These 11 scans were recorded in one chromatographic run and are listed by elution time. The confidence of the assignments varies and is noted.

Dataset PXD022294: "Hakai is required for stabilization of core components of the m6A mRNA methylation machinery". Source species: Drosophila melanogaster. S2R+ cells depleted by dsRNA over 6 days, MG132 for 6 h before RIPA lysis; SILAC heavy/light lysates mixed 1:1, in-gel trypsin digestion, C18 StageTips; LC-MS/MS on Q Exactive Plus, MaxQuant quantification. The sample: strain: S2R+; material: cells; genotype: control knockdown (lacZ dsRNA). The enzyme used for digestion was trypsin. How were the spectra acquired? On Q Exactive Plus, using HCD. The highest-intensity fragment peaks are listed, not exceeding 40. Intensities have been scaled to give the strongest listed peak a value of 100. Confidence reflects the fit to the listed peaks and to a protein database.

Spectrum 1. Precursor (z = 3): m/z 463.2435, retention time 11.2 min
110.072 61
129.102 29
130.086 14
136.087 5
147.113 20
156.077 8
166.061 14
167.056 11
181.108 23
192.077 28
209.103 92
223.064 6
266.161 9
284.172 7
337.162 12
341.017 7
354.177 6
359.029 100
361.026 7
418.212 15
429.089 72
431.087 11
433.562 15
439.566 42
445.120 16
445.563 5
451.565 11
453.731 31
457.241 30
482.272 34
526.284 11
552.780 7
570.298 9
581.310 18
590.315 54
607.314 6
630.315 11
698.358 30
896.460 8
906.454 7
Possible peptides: {"AHQAIRNDPTHK": "probable"}
PTMs: none
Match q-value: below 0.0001
Protein match: Large ribosomal subunit protein uL18 (RpL5, Q9W5R8)
Measured neutral mass: 1386.709 Da
Fragment ions:
110.072 61 imm(H)
129.102 29 y1-H2O
130.086 14 y1-NH3
136.087 5 ?
147.113 20 y1
156.077 8 ?
166.061 14 ?
167.056 11 ?
181.108 23 a2
192.077 28 ?
209.103 92 b2
223.064 6 ?
266.161 9 y2-H2O
284.172 7 y2
337.162 12 b3
341.017 7 ?
354.177 6 ?
359.029 100 ?
361.026 7 ?
418.212 15 ?
429.089 72 ?
431.087 11 ?
433.562 15 ?
439.566 42 y11³⁺
445.120 16 ?
445.563 5 ?
451.565 11 ?
453.731 31 b8²⁺
457.241 30 p-H2O³⁺
482.272 34 y4
526.284 11 y9²⁺
552.780 7 b10²⁺
570.298 9 ?
581.310 18 y10-H2O²⁺
590.315 54 y10²⁺
607.314 6 ?
630.315 11 ?
698.358 30 ?
896.460 8 ?
906.454 7 b8

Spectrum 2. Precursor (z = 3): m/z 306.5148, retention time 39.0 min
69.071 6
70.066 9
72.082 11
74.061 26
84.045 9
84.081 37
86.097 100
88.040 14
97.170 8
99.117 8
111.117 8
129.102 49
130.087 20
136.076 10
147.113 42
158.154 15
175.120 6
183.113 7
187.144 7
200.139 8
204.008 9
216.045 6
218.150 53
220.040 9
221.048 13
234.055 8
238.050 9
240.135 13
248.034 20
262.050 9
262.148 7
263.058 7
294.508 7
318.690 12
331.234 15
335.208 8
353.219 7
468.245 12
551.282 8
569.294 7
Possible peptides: {"EKLDTLAK": "probable"}
PTMs: none
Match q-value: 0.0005
Measured neutral mass: 916.523 Da
Fragment ions:
69.071 6 ?
70.066 9 ?
72.082 11 ?
74.061 26 y1²⁺
84.045 9 imm(E-H2O)
84.081 37 imm(K-NH3)
86.097 100 imm(L/I)
88.040 14 imm(D)
97.170 8 ?
99.117 8 ?
111.117 8 ?
129.102 49 y1-H2O
130.087 20 y1-NH3
136.076 10 ?
147.113 42 y1
158.154 15 ?
175.120 6 ?
183.113 7 ?
187.144 7 ?
200.139 8 y2-H2O
204.008 9 ?
216.045 6 ?
218.150 53 y2
220.040 9 ?
221.048 13 ?
234.055 8 ?
238.050 9 ?
240.135 13 b2-H2O
248.034 20 ?
262.050 9 ?
262.148 7 ?
263.058 7 ?
294.508 7 ?
318.690 12 ?
331.234 15 y3
335.208 8 ?
353.219 7 b3-H2O
468.245 12 b4-H2O
551.282 8 ?
569.294 7 b5-H2O

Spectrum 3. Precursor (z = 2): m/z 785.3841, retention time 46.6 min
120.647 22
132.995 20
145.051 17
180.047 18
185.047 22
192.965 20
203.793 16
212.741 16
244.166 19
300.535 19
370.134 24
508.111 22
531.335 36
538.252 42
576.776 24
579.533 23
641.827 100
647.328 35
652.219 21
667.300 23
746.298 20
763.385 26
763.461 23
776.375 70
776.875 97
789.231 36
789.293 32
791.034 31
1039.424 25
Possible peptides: {"ATDLHEEQDRISR": "probable"}
PTMs: none
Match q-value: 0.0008
Measured neutral mass: 1568.754 Da
Fragment ions:
120.647 22 ?
132.995 20 ?
145.051 17 ?
180.047 18 ?
185.047 22 ?
192.965 20 ?
203.793 16 ?
212.741 16 ?
244.166 19 ?
300.535 19 ?
370.134 24 ?
508.111 22 ?
531.335 36 y4
538.252 42 b5
576.776 24 y9-NH3²⁺
579.533 23 ?
641.827 100 y10²⁺
647.328 35 ?
652.219 21 ?
667.300 23 b6
746.298 20 ?
763.385 26 ?
763.461 23 ?
776.375 70 p-H2O²⁺
776.875 97 p-NH3²⁺
789.231 36 ?
789.293 32 ?
791.034 31 ?
1039.424 25 b9

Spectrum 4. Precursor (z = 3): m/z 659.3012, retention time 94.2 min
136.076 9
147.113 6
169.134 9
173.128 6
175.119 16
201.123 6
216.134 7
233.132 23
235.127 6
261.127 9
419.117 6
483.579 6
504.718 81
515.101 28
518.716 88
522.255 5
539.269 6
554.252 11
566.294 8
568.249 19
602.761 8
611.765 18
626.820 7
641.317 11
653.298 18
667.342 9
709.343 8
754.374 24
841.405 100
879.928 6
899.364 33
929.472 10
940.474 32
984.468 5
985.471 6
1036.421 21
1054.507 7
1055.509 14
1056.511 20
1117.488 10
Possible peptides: {"[Gln->pyro-Glu]-QWDDRGTGHVSSTYVER": "probable"}
PTMs: cyclisation to pyroglutamate on the N-terminus
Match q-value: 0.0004
Protein match: Serine/threonine-protein phosphatase 4 regulatory subunit 3 (flfl, Q9VFS5)
Measured neutral mass: 1974.882 Da
Fragment ions:
136.076 9 imm(Y)
147.113 6 ?
169.134 9 ?
173.128 6 ?
175.119 16 y1
201.123 6 ?
216.134 7 ?
233.132 23 ?
235.127 6 ?
261.127 9 ?
419.117 6 ?
483.579 6 ?
504.718 81 ?
515.101 28 ?
518.716 88 b9²⁺
522.255 5 ?
539.269 6 y9²⁺
554.252 11 ?
566.294 8 y4
568.249 19 b10²⁺
602.761 8 b11-H2O²⁺
611.765 18 b11²⁺
626.820 7 ?
641.317 11 ?
653.298 18 p-H2O³⁺
667.342 9 y5
709.343 8 ?
754.374 24 y6
841.405 100 y7
879.928 6 ?
899.364 33 b8
929.472 10 ?
940.474 32 y8
984.468 5 ?
985.471 6 ?
1036.421 21 b9
1054.507 7 ?
1055.509 14 ?
1056.511 20 ?
1117.488 10 b10-H2O

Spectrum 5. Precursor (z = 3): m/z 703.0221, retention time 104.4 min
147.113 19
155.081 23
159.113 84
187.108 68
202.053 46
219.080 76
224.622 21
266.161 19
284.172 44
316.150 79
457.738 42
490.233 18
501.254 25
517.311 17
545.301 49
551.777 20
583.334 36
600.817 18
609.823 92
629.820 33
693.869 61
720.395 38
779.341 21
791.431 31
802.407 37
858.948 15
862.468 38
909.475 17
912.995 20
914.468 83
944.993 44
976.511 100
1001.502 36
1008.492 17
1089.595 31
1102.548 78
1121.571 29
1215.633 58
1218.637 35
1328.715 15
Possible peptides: {"AM[Oxidation]ATIM[Oxidation]QIITSPNADNKQK": "confident"}
PTMs: oxidation on M2 and oxidation on M6
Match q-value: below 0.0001
Protein match: GH01576p (msk, Q86NK4)
Measured neutral mass: 2106.044 Da
Fragment ions:
147.113 19 y1
155.081 23 b2-CH4SO
159.113 84 ?
187.108 68 ?
202.053 46 ?
219.080 76 b2
224.622 21 ?
266.161 19 ?
284.172 44 ?
316.150 79 ?
457.738 42 y8²⁺
490.233 18 internal-TIM[Oxidation]Q
501.254 25 y9²⁺
517.311 17 y4
545.301 49 ?
551.777 20 y10²⁺
583.334 36 ?
600.817 18 ?
609.823 92 ?
629.820 33 ?
693.869 61 ?
720.395 38 ?
779.341 21 b7
791.431 31 ?
802.407 37 y14²⁺
858.948 15 y15²⁺
862.468 38 ?
909.475 17 y16²⁺
912.995 20 y17-CH4SO²⁺
914.468 83 y8
944.993 44 y17²⁺
976.511 100 ?
1001.502 36 y9
1008.492 17 ?
1089.595 31 ?
1102.548 78 y10
1121.571 29 ?
1215.633 58 y11
1218.637 35 ?
1328.715 15 y12

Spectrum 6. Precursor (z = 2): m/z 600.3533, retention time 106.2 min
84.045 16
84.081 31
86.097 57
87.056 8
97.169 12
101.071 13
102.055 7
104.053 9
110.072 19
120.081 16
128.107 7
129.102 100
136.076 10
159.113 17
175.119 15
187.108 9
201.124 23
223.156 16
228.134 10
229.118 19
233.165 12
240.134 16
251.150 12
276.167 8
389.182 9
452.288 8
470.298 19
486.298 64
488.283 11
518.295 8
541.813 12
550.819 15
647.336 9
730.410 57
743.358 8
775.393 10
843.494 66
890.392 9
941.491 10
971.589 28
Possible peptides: {"VEKLEIELAR": "confident"}
PTMs: none
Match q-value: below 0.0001
Protein match: Kinesin heavy chain (Khc, P17210)
Measured neutral mass: 1198.692 Da
Fragment ions:
84.045 16 imm(E-H2O)
84.081 31 imm(K-NH3)
86.097 57 imm(L/I)
87.056 8 ?
97.169 12 ?
101.071 13 ?
102.055 7 imm(E)
104.053 9 ?
110.072 19 ?
120.081 16 ?
128.107 7 ?
129.102 100 ?
136.076 10 ?
159.113 17 ?
175.119 15 y1
187.108 9 ?
201.124 23 a2
223.156 16 ?
228.134 10 ?
229.118 19 b2
233.165 12 ?
240.134 16 ?
251.150 12 ?
276.167 8 ?
389.182 9 ?
452.288 8 b4-H2O
470.298 19 b4
486.298 64 y8²⁺
488.283 11 y4
518.295 8 ?
541.813 12 y9-H2O²⁺
550.819 15 y9²⁺
647.336 9 ?
730.410 57 y6
743.358 8 ?
775.393 10 ?
843.494 66 y7
890.392 9 ?
941.491 10 ?
971.589 28 y8

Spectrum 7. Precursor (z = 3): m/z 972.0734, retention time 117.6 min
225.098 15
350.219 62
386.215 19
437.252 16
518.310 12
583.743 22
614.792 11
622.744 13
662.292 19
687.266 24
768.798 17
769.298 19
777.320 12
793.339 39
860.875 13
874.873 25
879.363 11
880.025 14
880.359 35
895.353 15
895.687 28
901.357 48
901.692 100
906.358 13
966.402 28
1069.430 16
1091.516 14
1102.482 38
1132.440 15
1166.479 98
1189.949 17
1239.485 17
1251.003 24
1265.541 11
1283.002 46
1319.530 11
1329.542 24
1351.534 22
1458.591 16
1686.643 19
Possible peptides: {"IVHSVDYYNHC[Nethylmaleimide]EYPYEDEM[Oxidation]PNR": "confident"}
PTMs: N-ethylmaleimide on C11 and oxidation on M19
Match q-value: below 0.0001
Measured neutral mass: 2913.198 Da
Fragment ions:
225.098 15 internal-HS
350.219 62 b3
386.215 19 y3
437.252 16 b4
518.310 12 b5-H2O
583.743 22 y9²⁺
614.792 11 b10²⁺
622.744 13 ?
662.292 19 y5
687.266 24 ?
768.798 17 ?
769.298 19 ?
777.320 12 y6
793.339 39 b12²⁺
860.875 13 ?
874.873 25 b13²⁺
879.363 11 ?
880.025 14 ?
880.359 35 ?
895.353 15 ?
895.687 28 ?
901.357 48 y20³⁺
901.692 100 y20³⁺+i
906.358 13 y7
966.402 28 p-NH3³⁺
1069.430 16 y8
1091.516 14 b9
1102.482 38 y9-CH4SO
1132.440 15 y16²⁺
1166.479 98 y9
1189.949 17 y17²⁺
1239.485 17 y18²⁺
1251.003 24 y19-CH4SO²⁺
1265.541 11 y10-CH4SO
1283.002 46 y19²⁺
1319.530 11 y20-CH4SO²⁺
1329.542 24 y10
1351.534 22 y20²⁺
1458.591 16 y11
1686.643 19 y12

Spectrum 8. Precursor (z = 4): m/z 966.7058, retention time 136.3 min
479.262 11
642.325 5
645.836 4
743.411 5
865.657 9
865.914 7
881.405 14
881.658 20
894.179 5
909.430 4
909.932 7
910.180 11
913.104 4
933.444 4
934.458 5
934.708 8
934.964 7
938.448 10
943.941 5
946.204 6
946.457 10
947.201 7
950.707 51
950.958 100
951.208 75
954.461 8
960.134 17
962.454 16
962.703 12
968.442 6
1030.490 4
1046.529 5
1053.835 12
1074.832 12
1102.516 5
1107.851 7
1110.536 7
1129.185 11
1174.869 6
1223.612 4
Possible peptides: {"DLIHYGNWEHRDVHNLYGHM[Oxidation]HLM[Oxidation]GSFAGLQQR": "possible"}
Measured neutral mass: 3862.794 Da
Fragment ions:
479.262 11 b4
642.325 5 b5
645.836 4 ?
743.411 5 ?
865.657 9 ?
865.914 7 ?
881.405 14 y29⁴⁺
881.658 20 y29⁴⁺+i
894.179 5 ?
909.430 4 ?
909.932 7 ?
910.180 11 ?
913.104 4 ?
933.444 4 ?
934.458 5 ?
934.708 8 ?
934.964 7 ?
938.448 10 ?
943.941 5 b15²⁺
946.204 6 ?
946.457 10 y9-NH3
947.201 7 ?
950.707 51 p-CH4SO⁴⁺
950.958 100 p-CH4SO⁴⁺+i
951.208 75 p-CH4SO⁴⁺+2i
954.461 8 ?
960.134 17 ?
962.454 16 p-NH3⁴⁺
962.703 12 p-NH3⁴⁺+i
968.442 6 ?
1030.490 4 ?
1046.529 5 ?
1053.835 12 ?
1074.832 12 y27³⁺
1102.516 5 ?
1107.851 7 ?
1110.536 7 y10
1129.185 11 y28³⁺
1174.869 6 y29³⁺
1223.612 4 y11

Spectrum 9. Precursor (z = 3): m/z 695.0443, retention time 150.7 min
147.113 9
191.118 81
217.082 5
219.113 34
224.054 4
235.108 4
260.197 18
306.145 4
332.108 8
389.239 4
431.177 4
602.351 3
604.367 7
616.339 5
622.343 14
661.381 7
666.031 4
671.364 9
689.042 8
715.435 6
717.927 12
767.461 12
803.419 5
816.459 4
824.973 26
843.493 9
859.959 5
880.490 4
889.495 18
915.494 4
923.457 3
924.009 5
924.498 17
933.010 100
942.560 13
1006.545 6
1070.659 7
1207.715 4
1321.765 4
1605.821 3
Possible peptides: {"AFSEDVLNHKVQLNVELK": "confident"}
PTMs: none
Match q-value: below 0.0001
Protein match: Staphylococcal nuclease domain-containing protein 1 (Tudor-SN, Q9W0S7)
Measured neutral mass: 2082.111 Da
Fragment ions:
147.113 9 y1
191.118 81 a2
217.082 5 internal-SE
219.113 34 b2
224.054 4 ?
235.108 4 internal-FS
260.197 18 y2
306.145 4 b3
332.108 8 internal-SED
389.239 4 y3
431.177 4 internal-SEDV
602.351 3 y5
604.367 7 y10²⁺
616.339 5 ?
622.343 14 y16³⁺
661.381 7 y11²⁺
666.031 4 ?
671.364 9 y17³⁺
689.042 8 p-H2O³⁺
715.435 6 y6
717.927 12 y12²⁺
767.461 12 y13²⁺
803.419 5 ?
816.459 4 y14-NH3²⁺
824.973 26 y14²⁺
843.493 9 y7
859.959 5 ?
880.490 4 y15-H2O²⁺
889.495 18 y15²⁺
915.494 4 ?
923.457 3 ?
924.009 5 y16-H2O²⁺
924.498 17 y16-NH3²⁺
933.010 100 y16²⁺
942.560 13 y8
1006.545 6 y17²⁺
1070.659 7 y9
1207.715 4 y10
1321.765 4 y11
1605.821 3 ?

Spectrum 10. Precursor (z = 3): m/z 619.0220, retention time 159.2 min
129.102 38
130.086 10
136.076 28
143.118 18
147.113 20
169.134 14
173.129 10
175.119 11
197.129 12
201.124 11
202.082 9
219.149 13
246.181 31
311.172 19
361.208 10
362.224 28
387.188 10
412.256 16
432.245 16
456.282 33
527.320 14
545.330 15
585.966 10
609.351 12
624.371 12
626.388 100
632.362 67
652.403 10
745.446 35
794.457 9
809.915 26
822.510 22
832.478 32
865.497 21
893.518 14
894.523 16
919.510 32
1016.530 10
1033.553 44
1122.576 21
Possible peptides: {"AVKLDVPVNSSLSLADVK": "confident"}
PTMs: none
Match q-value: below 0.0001
Measured neutral mass: 1854.044 Da
Fragment ions:
129.102 38 y1-H2O
130.086 10 y1-NH3
136.076 28 ?
143.118 18 a2
147.113 20 y1
169.134 14 internal-VP-CO
173.129 10 internal-SL-CO
175.119 11 ?
197.129 12 internal-VP
201.124 11 internal-SL
202.082 9 internal-NS
219.149 13 ?
246.181 31 y2
311.172 19 internal-PVN
361.208 10 y3
362.224 28 b7²⁺
387.188 10 internal-SLAD
412.256 16 ?
432.245 16 y4
456.282 33 internal-VKLD
527.320 14 b5
545.330 15 y5
585.966 10 ?
609.351 12 ?
624.371 12 ?
626.388 100 b6
632.362 67 y6
652.403 10 ?
745.446 35 y7
794.457 9 ?
809.915 26 ?
822.510 22 b8
832.478 32 y8
865.497 21 ?
893.518 14 ?
894.523 16 ?
919.510 32 y9
1016.530 10 y10-NH3
1033.553 44 y10
1122.576 21 ?

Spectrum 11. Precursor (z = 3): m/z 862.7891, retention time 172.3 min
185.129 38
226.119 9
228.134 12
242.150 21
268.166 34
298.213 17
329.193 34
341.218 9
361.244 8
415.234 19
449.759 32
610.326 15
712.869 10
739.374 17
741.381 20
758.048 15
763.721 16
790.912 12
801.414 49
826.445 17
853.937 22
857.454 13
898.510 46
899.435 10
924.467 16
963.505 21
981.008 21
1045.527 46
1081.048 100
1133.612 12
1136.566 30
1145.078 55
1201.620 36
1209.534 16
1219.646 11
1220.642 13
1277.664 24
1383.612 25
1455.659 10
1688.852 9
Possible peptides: {"ALLQAEIEDRLDSSFPQQKLER": "probable"}
PTMs: none
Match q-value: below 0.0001
Protein match: Golgi microtubule-associated protein, isoform D (Gmap, A0A4D6K5M0)
Measured neutral mass: 2585.345 Da
Fragment ions:
185.129 38 b2
226.119 9 internal-PQ
228.134 12 ?
242.150 21 internal-LQ
268.166 34 ?
298.213 17 b3
329.193 34 ?
341.218 9 ?
361.244 8 ?
415.234 19 ?
449.759 32 y7²⁺
610.326 15 y10²⁺
712.869 10 ?
739.374 17 ?
741.381 20 ?
758.048 15 ?
763.721 16 y19³⁺
790.912 12 ?
801.414 49 y20³⁺
826.445 17 ?
853.937 22 ?
857.454 13 ?
898.510 46 y7
899.435 10 ?
924.467 16 y15²⁺
963.505 21 ?
981.008 21 y16²⁺
1045.527 46 y17²⁺
1081.048 100 y18²⁺
1133.612 12 ?
1136.566 30 y19-NH3²⁺
1145.078 55 y19²⁺
1201.620 36 y20²⁺
1209.534 16 ?
1219.646 11 y10
1220.642 13 y10+i
1277.664 24 ?
1383.612 25 ?
1455.659 10 ?
1688.852 9 b15